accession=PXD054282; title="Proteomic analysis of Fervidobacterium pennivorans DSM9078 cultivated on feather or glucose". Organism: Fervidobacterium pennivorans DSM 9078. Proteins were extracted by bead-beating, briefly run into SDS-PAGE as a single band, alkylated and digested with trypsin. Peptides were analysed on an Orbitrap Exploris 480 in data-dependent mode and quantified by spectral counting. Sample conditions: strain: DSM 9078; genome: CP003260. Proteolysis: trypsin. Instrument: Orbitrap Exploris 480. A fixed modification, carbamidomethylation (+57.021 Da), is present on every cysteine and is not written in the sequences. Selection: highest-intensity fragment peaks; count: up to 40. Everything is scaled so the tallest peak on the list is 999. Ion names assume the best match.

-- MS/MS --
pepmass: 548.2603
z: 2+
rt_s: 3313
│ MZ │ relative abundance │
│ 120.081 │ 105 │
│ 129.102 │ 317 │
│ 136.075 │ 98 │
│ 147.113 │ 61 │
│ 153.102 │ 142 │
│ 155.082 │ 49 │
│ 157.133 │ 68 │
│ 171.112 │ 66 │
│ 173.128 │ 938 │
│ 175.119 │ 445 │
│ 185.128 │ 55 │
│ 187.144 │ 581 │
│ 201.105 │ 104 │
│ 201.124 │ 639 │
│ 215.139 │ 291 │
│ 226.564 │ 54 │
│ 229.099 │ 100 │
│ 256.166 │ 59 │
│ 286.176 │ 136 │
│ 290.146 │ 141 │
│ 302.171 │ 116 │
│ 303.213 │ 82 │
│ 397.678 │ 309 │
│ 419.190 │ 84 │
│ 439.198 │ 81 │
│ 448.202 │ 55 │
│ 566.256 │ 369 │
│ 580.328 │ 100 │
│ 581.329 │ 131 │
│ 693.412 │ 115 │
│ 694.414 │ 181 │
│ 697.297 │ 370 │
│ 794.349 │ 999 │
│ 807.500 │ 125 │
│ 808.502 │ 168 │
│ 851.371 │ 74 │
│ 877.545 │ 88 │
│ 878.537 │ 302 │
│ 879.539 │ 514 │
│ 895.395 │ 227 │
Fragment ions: 120.081 (imm. F), 173.128 (a2+), 175.119 (y1+), 187.144 (int LT-CO), 201.105 (int PM-CO), 201.124 (b2+), 215.139 (int LT), 229.099 (int PM), 290.146 (y2+), 302.171 (b3+), 397.678 (y6++), 419.190 (y3+), 439.198 (y7-H2O++), 448.202 (y7++), 566.256 (y4+), 697.297 (y5+), 794.349 (y6+), 895.395 (y7+)
Leading candidate: SLTPMFEDR (confident, 99%)
Mods: none | Formula: C47H74N12O16S | Share of listed intensity explained: 67% | Cleavages seen: 7 of 8 | Protein: Lipid A core-O-antigen ligase-like enyme (Ferpe_0250, H9UA53) | Protein's organism: Fervidobacterium pennivorans | Observed mass: 1094.506 Da | Stretches of unproven order: S1-L2